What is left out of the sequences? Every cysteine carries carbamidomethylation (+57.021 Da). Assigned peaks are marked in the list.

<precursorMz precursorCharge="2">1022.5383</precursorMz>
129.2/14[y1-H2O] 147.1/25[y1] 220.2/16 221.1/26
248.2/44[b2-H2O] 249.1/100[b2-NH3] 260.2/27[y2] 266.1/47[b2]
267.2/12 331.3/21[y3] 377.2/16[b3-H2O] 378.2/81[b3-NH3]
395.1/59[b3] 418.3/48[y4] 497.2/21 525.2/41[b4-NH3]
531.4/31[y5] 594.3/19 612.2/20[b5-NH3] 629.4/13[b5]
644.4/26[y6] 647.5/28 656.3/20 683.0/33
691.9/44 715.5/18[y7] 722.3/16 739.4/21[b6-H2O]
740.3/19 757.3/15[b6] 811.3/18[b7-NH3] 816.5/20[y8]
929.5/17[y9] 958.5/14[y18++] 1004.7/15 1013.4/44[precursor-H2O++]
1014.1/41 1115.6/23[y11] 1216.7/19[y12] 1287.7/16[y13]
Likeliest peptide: QHEFSQATGELTALLSAIK, 99%
Molecular formula: C90H146N24O30
Monoisotopic mass: 2043.0637 Da
Intensity explained: 73%
Bond coverage: 16 of 18
Stretches of unproven order: F4-S5, G9-E10

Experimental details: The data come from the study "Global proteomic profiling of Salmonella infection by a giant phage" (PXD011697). Digested with trypsin. Mass spectrometer used: Orbitrap Fusion Lumos. Fragments were measured at unit resolution, so match them within 0.5 m/z.